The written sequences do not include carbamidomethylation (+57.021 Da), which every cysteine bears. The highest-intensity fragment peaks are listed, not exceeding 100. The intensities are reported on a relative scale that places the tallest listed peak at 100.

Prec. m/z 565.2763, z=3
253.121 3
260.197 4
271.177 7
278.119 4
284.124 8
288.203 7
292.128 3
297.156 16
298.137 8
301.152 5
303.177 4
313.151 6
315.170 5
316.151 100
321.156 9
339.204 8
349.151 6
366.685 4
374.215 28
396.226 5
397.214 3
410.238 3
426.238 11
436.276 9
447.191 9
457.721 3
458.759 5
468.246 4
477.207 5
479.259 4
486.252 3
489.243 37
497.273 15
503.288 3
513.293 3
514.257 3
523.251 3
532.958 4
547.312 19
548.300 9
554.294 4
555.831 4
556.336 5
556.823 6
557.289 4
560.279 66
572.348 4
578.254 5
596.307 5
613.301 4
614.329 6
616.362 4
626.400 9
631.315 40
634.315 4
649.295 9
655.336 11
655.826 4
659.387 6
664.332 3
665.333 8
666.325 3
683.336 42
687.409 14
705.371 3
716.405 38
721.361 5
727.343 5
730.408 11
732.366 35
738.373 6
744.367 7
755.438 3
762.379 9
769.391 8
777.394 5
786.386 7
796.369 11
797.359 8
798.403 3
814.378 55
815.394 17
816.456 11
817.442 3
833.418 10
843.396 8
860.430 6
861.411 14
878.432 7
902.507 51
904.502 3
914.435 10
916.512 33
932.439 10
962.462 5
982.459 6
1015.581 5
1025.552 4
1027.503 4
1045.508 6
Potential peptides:
#1 GAGYQTALAETAADAQR - 99%
Mods: none
Molecular formula: C70H112N22O27
Matched intensity: 33%
Bond coverage: 12 of 16
From protein: Adventurous-gliding motility protein Z (aglZ, Q1D823)
Residues: 24-40
Taxon: Myxococcus xanthus
Residues the ladder does not order: G1-Y4, Q16-R17
Labelled peaks: int. AGY at 292.128; int. QTA at 301.152; y2 at 303.177; a4 at 321.156; b4 at 349.151; y7²⁺ at 366.685; y3 at 374.215; y9-H2O²⁺ at 457.721; b5 at 477.207; y4 at 489.243; y10-H2O²⁺ at 514.257; y5 at 560.279; b6 at 578.254; y6-H2O at 613.301; y6 at 631.315; b7 at 649.295; y13-H2O²⁺ at 664.332; y7 at 732.366; b8-H2O at 744.367; b8 at 762.379; b9-H2O at 815.394; b9 at 833.418; y8-H2O at 843.396; y8 at 861.411; y9-H2O at 914.435; y9 at 932.439; b10 at 962.462; y10-H2O at 1027.503
Likely interfering peptide: NLSVGSGLQVR (2+, m/z 565.32): y5 at 572.348; y6 at 659.387; y7 at 716.405; y9 at 902.507

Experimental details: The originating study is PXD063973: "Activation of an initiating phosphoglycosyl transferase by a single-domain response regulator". Source species: Myxococcus xanthus DK 1622. Experimental condition: strain: DK1622 background; material: cells. The proteins underwent trypsin digestion. Spectra were recorded on Orbitrap Exploris 480 using HCD fragmentation.